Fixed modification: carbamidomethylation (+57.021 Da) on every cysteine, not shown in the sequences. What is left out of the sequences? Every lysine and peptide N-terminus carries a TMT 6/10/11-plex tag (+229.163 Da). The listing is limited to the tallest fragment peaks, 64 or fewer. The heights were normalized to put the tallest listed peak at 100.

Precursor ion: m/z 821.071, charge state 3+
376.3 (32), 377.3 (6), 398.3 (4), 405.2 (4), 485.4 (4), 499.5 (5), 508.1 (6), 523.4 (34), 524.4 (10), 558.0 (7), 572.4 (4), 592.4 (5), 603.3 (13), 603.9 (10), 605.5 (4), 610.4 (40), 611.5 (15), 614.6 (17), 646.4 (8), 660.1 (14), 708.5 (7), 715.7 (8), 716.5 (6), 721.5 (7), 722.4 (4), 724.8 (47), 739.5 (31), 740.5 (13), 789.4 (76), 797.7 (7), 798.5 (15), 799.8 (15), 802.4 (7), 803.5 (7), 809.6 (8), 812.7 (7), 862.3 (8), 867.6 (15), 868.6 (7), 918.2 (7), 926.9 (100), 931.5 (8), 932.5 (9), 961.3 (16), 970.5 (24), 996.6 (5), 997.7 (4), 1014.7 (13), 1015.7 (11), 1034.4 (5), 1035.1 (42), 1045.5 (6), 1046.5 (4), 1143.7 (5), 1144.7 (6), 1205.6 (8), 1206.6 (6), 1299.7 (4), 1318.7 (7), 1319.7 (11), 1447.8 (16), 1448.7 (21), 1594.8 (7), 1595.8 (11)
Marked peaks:
y1 376.3
y1 isotope 377.3
b2 398.3
b3 485.4
y6++ 508.1
y2 523.4
y2 isotope 524.4
b4 572.4
y3-H2O 592.4
b9++ 603.3
y3 610.4
y3 isotope 611.5
b10++ 660.1
y4-H2O 721.5
b11++ 724.8
y4 739.5
y4 isotope 740.5
b6 802.4
b13++ 862.3
y5 867.6
y5 isotope 868.6
b14++ 926.9
b7 931.5
y6-H2O 996.6
y6 1014.7
b8 1045.5
b8 isotope 1046.5
y7 1143.7
b9 1205.6
b9 isotope 1206.6
b10 1318.7
b11 1447.8
b12 1594.8
Ranking:
1) PASSTEENCLEFQESFK [99%]
Molecular formula: C101[13C]8H167N23[15N]2O37S
Monoisotopic mass: 2460.1885 Da
Cleavages seen: 14 of 16
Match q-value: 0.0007
Protein: Swi5-dependent recombination DNA repair protein 1 homolog (SFR1, Q86XK3)

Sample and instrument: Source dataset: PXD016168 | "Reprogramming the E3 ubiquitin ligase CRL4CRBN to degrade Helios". This one is from Homo sapiens. Experimental condition: run type: fraction series; strain: Jurkat; material: cells; health: T-cell acute lymphoblastic leukemia cell line; time: 4 hours; tmt channels: vehicle (DMSO) x3, ALV1 1 µM, ALV2 1 µM; fraction: 13. The digesting enzyme was trypsin. Acquired on Orbitrap Fusion Lumos with CID. Fragments were measured at unit resolution, so match them within 0.5 m/z.